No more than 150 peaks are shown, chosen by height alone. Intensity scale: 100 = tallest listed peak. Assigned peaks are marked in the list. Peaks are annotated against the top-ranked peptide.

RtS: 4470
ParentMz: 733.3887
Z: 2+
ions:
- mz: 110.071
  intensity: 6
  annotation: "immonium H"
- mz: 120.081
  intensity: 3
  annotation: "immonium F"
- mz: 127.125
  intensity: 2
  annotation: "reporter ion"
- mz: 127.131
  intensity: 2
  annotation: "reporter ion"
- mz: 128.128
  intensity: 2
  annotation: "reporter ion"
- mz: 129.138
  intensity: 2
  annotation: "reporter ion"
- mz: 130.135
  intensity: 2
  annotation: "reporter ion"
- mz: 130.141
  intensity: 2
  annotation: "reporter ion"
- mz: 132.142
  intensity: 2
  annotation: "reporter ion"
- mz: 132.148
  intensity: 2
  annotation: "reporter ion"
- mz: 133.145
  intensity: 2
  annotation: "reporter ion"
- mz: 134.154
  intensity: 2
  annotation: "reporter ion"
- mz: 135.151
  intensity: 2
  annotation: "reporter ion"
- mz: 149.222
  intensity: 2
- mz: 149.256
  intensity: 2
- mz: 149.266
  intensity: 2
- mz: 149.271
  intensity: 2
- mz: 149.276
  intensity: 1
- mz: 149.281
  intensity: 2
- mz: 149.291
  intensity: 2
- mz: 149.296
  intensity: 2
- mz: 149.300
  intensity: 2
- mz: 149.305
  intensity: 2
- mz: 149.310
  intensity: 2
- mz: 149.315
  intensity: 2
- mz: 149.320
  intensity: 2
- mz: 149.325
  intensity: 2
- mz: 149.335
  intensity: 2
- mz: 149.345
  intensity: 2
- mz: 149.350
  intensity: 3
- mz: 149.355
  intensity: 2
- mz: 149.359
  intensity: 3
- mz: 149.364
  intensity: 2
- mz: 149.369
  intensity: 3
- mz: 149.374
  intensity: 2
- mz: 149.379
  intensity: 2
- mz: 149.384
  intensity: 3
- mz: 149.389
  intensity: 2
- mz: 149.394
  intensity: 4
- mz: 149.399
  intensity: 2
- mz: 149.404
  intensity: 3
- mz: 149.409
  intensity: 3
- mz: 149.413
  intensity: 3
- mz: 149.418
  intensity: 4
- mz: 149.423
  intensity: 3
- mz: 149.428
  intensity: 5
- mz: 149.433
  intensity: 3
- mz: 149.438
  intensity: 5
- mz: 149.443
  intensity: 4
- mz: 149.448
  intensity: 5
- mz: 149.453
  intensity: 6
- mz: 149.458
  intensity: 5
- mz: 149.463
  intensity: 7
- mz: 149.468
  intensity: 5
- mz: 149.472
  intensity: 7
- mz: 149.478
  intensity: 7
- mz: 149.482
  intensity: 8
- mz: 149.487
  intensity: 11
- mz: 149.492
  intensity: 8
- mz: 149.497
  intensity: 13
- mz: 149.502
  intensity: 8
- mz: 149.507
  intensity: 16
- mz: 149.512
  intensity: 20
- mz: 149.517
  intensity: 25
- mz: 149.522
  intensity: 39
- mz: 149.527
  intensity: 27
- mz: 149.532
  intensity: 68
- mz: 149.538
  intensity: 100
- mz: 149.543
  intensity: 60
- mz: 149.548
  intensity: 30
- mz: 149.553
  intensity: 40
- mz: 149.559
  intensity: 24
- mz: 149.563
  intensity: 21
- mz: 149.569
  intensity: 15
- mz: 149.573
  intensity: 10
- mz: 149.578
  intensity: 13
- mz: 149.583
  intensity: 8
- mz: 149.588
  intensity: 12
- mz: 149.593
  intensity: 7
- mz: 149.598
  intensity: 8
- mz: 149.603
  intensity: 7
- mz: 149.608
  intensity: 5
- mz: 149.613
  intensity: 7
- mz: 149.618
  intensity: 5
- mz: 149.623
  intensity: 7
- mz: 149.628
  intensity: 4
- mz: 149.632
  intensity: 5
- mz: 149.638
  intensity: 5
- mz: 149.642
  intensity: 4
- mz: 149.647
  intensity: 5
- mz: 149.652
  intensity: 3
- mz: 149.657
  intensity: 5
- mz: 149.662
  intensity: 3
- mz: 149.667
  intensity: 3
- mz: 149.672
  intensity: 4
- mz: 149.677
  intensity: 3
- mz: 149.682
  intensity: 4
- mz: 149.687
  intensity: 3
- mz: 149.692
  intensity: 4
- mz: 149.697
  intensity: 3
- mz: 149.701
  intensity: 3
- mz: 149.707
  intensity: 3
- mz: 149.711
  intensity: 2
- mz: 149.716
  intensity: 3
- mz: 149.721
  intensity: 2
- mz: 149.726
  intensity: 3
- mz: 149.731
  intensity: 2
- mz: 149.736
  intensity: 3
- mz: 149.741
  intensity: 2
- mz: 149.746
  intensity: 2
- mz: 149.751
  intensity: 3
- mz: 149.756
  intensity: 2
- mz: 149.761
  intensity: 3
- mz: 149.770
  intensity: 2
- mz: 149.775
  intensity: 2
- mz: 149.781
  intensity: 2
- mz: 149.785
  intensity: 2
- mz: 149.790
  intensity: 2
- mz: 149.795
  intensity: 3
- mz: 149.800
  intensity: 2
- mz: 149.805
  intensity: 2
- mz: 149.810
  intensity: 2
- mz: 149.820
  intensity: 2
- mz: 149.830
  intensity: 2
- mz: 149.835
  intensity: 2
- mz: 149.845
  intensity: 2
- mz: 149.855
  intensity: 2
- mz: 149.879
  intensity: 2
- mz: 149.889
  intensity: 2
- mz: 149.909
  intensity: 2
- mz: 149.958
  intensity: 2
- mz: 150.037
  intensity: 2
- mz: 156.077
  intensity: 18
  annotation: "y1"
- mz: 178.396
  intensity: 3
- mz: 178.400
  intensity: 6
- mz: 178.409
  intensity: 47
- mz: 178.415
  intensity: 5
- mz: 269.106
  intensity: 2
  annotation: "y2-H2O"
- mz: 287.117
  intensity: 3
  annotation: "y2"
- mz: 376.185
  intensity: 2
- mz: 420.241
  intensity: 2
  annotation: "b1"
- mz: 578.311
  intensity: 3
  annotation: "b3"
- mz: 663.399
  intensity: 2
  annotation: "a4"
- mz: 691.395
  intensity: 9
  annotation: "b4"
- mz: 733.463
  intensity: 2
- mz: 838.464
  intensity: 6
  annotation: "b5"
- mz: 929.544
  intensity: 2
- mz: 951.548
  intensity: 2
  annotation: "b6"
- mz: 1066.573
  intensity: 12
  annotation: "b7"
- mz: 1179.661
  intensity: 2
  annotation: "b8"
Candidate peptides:
1. (tmtpro)-DTGIFLDLMH, moderate
Precursor neutral mass: 1464.763 Da

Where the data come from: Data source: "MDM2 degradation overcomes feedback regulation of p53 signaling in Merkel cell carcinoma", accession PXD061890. The sample analysed here came from Homo sapiens. The sample was digested using trypsin. Tandem mass spectra were obtained on Orbitrap Fusion Lumos by means of HCD fragmentation.